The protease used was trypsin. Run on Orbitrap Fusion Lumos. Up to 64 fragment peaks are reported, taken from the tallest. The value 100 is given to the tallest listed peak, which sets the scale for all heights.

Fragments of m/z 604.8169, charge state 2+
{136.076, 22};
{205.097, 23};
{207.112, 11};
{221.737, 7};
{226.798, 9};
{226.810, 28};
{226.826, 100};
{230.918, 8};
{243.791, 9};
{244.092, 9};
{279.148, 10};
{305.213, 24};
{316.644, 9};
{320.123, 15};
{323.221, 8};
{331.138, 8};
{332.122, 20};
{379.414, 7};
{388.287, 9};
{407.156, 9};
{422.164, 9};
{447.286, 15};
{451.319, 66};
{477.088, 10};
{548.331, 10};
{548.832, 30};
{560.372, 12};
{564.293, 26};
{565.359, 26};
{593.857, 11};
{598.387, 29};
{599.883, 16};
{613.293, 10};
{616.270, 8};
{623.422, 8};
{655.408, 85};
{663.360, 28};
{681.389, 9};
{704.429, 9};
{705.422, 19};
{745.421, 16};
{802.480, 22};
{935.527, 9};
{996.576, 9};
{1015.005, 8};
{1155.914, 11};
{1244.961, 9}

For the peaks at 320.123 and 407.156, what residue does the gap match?
A difference of 87.033 is observed; it matches serine (S), residue mass 87.032.

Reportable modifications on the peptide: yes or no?
Yes, list a TMTpro tag on K8.

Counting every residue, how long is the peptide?
8 residues in total.

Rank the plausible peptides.
GFDSFGFK[TMTpro] (confidence 0.99)

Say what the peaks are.
655.408 (y3), 451.319 (y1), 598.387 (y2), 305.213 (cleaved tag), 205.097 (b2), 802.480 (y4), 320.123 (b3), 407.156 (b4)

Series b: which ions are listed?
b2, b3 and b4.